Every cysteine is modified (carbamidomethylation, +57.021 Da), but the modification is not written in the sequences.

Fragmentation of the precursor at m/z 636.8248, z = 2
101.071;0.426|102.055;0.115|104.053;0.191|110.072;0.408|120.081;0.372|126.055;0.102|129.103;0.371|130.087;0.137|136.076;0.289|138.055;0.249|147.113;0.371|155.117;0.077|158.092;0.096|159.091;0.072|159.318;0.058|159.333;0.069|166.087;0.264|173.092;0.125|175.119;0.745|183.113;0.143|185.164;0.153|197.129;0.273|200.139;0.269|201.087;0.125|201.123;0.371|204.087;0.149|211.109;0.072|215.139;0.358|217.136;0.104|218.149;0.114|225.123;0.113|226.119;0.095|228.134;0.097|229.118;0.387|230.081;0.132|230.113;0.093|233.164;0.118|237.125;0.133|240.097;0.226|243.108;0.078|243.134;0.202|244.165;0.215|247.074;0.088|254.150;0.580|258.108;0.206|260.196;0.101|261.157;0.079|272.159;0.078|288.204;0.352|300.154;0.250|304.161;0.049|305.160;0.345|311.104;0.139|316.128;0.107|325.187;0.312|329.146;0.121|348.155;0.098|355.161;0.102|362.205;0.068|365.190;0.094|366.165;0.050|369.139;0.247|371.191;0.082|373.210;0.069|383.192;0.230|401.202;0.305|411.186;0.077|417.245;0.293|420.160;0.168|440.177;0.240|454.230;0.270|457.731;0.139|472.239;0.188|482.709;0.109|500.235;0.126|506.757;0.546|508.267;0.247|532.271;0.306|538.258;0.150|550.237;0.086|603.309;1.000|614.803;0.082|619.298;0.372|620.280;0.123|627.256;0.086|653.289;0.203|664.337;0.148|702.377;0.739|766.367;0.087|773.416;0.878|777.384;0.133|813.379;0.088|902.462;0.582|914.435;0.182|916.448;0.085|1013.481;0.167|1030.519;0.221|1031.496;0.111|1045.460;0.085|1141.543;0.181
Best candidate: [Formyl]-LTQEAVADLER [leaning, 70%] or LT[Formyl]QEAVADLER [doubtful, 20%]
Peak assignments, taking the likeliest candidate: 175.119 -> y1; 304.161 -> y2; 417.245 -> y3; 532.271 -> y4; 603.309 -> y5; 702.377 -> y6; 773.416 -> y7; 902.462 -> y8; 1030.519 -> y9; 243.134 -> b2; 371.191 -> b3; 500.235 -> b4; 158.092 -> y1-17; 1013.481 -> y9-17; 506.757 -> y9-18(2+); 225.123 -> b2-18; 215.139 -> a2; 472.239 -> a4; 300.154 -> internal EAV; 329.146 -> internal QEA; 101.071 -> immonium Q; 102.055 -> immonium E

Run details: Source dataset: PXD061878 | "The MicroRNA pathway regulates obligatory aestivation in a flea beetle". Taxon: Psylliodes chrysocephalus. The sample: material: whole body, adult females (pool of 4). Protein digestion was performed with trypsin. The mass spectrometer used was Q Exactive, with HCD as the fragmentation method.